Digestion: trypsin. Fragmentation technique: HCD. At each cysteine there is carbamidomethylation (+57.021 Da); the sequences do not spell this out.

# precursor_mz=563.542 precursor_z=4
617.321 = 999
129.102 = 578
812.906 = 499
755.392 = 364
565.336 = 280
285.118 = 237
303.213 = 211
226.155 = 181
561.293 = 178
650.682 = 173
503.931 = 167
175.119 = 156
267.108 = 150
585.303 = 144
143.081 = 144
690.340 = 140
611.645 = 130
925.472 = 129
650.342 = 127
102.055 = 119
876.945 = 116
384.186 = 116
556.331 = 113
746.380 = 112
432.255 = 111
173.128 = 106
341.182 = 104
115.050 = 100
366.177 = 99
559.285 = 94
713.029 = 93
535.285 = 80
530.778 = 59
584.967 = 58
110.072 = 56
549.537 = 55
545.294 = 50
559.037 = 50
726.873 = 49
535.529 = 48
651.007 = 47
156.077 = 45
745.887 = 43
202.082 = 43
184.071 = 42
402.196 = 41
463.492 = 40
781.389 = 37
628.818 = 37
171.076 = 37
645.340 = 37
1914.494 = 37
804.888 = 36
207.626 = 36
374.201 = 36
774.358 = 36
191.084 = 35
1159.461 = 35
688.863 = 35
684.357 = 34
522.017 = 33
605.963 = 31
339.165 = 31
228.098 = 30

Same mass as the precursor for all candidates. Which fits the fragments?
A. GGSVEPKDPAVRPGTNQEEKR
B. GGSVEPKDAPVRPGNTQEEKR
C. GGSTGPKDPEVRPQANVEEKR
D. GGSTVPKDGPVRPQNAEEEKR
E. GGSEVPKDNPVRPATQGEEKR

D, GGSTVPKDGPVRPQNAEEEKR. Matched ions (b and y): 9 for A, 8 for B, 9 for C, 21 for D and 8 for E.

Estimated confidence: near certain, 99%
Annotation: 175.12 [y1], 303.21 [y2], 432.26 [y3], 561.29 [y4], 690.34 [y5], 628.82 [y10++], 726.87 [y12++], 755.39 [y13++], 503.93 [y13+++], 812.91 [y14++], 876.95 [y15++], 584.97 [y15+++], 925.47 [y16++], 617.32 [y16+++], 650.34 [y17+++], 713.03 [y19+++], 115.05 [b2], 202.08 [b3], 402.20 [b5], 688.86 [b14++], 745.89 [b15++], 207.63 [y3-H2O++], 746.38 [y13-H2O++], 184.07 [b3-H2O], 285.12 [b4-H2O], 384.19 [b5-H2O], 781.39 [b9-H2O], 374.20 [a5], 559.04 [prec-H2O++++], 559.29 [prec-NH3++++], 226.16 [internal PK], 341.18 [internal PKD], 102.06 [E immonium], 650.68 [y17+++ 13C]